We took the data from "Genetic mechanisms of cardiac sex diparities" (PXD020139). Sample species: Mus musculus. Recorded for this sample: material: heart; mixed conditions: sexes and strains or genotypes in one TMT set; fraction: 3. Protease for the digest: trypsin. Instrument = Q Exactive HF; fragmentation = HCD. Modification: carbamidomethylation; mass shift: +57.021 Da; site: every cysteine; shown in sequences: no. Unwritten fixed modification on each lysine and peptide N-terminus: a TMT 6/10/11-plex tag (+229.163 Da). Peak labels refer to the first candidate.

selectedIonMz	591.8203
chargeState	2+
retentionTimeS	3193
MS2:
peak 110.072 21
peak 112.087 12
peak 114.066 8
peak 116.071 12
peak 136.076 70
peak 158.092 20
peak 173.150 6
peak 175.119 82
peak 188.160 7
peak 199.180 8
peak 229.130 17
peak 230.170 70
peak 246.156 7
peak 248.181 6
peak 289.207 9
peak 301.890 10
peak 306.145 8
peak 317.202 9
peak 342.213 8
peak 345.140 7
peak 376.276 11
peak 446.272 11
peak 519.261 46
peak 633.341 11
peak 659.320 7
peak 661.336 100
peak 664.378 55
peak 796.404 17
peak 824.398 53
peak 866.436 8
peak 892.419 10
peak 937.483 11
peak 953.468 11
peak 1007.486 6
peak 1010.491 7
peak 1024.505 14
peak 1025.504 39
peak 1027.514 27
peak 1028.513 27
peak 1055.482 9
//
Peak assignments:
661.336	b5+
175.119	y1+
136.076	imm Y
230.170	tag ion
664.378	y6+
824.398	b6+
519.261	b3+
158.092	y1-NH3+
229.130	y2-NH3+
796.404	a6+
112.087	imm R-NH3
937.483	b7+
633.341	a5+
289.207	a1+
317.202	b1+
342.213	y3-NH3+
866.436	y8+
306.145	internal-AAY
246.156	y2+
345.140	internal-SDAA
Best candidate: SSDAAYLAR (prob. 0.99)
Chemical formula: C48[13C]4H84N13[15N]O17 | Theoretical neutral mass: 1181.6243 Da | Intensity explained: 71% | From protein: 3-ketoacyl-CoA thiolase, mitochondrial (Acaa2, Q8BWT1) | Location: 63-71 | Species: Mus musculus | Measured neutral mass: 1181.626 Da | Cleavage: one end was not made by the enzyme | Stretches of unproven order: S2-D3